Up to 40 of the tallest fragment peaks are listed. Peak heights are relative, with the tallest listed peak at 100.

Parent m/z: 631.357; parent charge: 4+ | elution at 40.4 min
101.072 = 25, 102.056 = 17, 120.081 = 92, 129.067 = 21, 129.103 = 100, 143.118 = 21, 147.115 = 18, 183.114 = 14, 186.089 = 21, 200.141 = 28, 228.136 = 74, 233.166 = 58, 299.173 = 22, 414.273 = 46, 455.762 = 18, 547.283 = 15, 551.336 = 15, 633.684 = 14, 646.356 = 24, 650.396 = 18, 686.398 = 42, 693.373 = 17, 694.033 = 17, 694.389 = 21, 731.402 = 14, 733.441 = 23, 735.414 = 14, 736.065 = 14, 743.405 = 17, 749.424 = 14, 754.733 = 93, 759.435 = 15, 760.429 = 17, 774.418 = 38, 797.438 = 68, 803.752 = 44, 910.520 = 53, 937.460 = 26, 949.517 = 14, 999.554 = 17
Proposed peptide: GAVANLVEKVFQENIIM(ox)VHPAVK 99%
Modified residues: oxidation on M17
Formula: C114H188N30O32S
Monoisotopic mass: 2521.3727 Da
Intensity explained: 57%
Bonds covered: 12 of 22
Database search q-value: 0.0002
Protein match: Electron transfer flavoprotein small subunit (DEACI_2541, A0A8S0WZA0)
Residues: 251-273
Neutral mass: 2521.399 Da
Annotation:
101.072 = 25 [a2], 102.056 = 17 [immonium E], 120.081 = 92 [immonium F], 129.067 = 21 [b2], 129.103 = 100 [y1-H2O], 143.118 = 21 [unassigned], 147.115 = 18 [y1], 183.114 = 14 [unassigned], 186.089 = 21 [int. AN], 200.141 = 28 [a3], 228.136 = 74 [b3], 233.166 = 58 [unassigned], 299.173 = 22 [b4], 414.273 = 46 [y4], 455.762 = 18 [y8++], 547.283 = 15 [unassigned], 551.336 = 15 [y5], 633.684 = 14 [unassigned], 646.356 = 24 [unassigned], 650.396 = 18 [y6], 686.398 = 42 [unassigned], 693.373 = 17 [b13++], 694.033 = 17 [unassigned], 694.389 = 21 [unassigned], 731.402 = 14 [unassigned], 733.441 = 23 [y7-CH4SO], 735.414 = 14 [unassigned], 736.065 = 14 [b20+++], 743.405 = 17 [unassigned], 749.424 = 14 [unassigned], 754.733 = 93 [unassigned], 759.435 = 15 [unassigned], 760.429 = 17 [unassigned], 774.418 = 38 [unassigned], 797.438 = 68 [y7], 803.752 = 44 [unassigned], 910.520 = 53 [y8], 937.460 = 26 [unassigned], 949.517 = 14 [y16++], 999.554 = 17 [unassigned]

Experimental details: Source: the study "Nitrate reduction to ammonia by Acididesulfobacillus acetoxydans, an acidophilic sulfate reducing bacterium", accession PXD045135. Sample from Acididesulfobacillus acetoxydans. Proteolysis: trypsin. Instrument: Orbitrap Exploris 480; fragmentation: HCD.